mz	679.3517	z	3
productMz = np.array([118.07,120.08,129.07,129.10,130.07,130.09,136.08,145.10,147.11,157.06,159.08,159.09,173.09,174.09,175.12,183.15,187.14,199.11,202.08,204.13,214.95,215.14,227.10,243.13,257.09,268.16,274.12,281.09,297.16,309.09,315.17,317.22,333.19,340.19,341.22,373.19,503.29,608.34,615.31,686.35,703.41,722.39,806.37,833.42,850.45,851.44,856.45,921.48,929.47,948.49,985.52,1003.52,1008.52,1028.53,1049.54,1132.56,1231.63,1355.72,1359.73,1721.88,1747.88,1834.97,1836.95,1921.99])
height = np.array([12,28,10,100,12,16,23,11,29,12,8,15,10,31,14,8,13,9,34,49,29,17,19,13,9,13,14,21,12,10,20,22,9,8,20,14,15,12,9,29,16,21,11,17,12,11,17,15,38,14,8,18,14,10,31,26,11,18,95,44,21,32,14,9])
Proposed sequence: NSLTDRIEVSAQNTW[+3.9949]IGK (favoured)
Assigned peaks: 129.10 is y1-H2O+ | 130.09 is y1-NH3+ | 147.11 is y1+ | 159.09 is immonium W | 174.09 is a2+ | 202.08 is b2+ | 204.13 is y2+ | 297.16 is b3-H2O+ | 315.17 is b3+ | 317.22 is y3+ | 608.34 is y5+ | 722.39 is y6+ | 833.42 is y7-NH3+ | 850.45 is y7+ | 921.48 is y8+ | 929.47 is b8+ | 1008.52 is y9+ | 1028.53 is b9+ | 1721.88 is y15+ | 1834.97 is y16+ | 1921.99 is y17+

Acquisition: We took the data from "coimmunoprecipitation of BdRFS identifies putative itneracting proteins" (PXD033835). Material from Brachypodium distachyon was analysed. Conditions of this sample: material: leaf; health: healthy; extract: co-immunoprecipitation eluate, in-gel trypsin digest. For digestion, trypsin was used. Instrument | Q Exactive HF. Note that fragments of known charge are reported as if singly charged.